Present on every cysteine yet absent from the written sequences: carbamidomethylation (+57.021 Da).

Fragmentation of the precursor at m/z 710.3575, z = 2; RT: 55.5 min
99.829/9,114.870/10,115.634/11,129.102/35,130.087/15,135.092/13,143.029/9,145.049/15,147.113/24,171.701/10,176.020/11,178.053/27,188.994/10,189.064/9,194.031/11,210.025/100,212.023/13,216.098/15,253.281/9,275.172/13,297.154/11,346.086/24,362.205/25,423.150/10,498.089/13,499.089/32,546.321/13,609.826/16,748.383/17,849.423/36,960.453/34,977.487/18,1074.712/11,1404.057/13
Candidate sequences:
* GGISQQTSDLASQK - 0.99
Monoisotopic mass: 1418.7001 Da | Bond coverage: 7 of 13
Fragment assignments: 147.113 = y1; 275.172 = y2; 362.205 = y3; 546.321 = y5; 748.383 = y7; 849.423 = y8; 977.487 = y9; 129.102 = y1-H2O; 130.087 = y1-NH3; 960.453 = y9-NH3; 297.154 = b4-H2O

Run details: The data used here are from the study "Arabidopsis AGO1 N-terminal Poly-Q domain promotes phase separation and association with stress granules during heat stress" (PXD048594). Organism: Arabidopsis thaliana. The digestion used trypsin. The mass spectrometer used for acquisition was Q Exactive Plus.